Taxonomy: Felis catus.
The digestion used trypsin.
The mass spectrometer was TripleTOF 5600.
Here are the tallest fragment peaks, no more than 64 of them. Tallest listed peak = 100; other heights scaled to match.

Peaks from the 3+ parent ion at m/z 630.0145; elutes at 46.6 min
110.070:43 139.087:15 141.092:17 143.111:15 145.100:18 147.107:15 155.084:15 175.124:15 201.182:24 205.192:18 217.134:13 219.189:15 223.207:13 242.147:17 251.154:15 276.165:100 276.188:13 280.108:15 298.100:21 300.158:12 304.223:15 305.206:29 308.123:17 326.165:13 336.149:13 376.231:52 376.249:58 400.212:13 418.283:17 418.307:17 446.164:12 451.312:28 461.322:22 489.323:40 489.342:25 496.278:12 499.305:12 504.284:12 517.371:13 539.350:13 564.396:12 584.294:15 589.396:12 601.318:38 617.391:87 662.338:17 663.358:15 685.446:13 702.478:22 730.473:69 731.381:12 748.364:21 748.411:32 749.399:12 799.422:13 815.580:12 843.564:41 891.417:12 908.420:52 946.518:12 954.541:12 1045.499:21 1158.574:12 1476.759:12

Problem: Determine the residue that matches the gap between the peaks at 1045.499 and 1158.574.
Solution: The gap equals 113.075 and corresponds to leucine or isoleucine (L/I), which has a residue mass of 113.084.

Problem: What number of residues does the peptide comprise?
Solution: A total of 13 residues.

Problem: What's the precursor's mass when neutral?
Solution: Using (m/z − 1.00728) × 3, the mass is 1887.022 Da.

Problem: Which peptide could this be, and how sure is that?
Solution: (+304.21)-ALQLLHC(+57.02)FPLDTR (confidence 99%)

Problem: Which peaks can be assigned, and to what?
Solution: H immonium at 110.070, y2 at 276.165, int HC(+57.02) at 298.100, b1 at 376.249, b2 at 489.342, y4 at 504.284, y5-NH3 at 584.294, a3 at 589.396, b3 at 617.391, a4 at 702.478, b4 at 730.473, y6-NH3 at 731.381, y6 at 748.411, b5 at 843.564, y7-NH3 at 891.417, y7 at 908.420, y8 at 1045.499, y9 at 1158.574

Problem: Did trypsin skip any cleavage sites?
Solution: Count: 0.

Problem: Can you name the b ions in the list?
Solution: b1, b2, b3, b4 and b5.

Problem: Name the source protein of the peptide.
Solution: Ubiquitin-activating enzyme E1 C-terminal domain-containing protein (UBA6, A0ABI7XLC8), residues 715 to 727.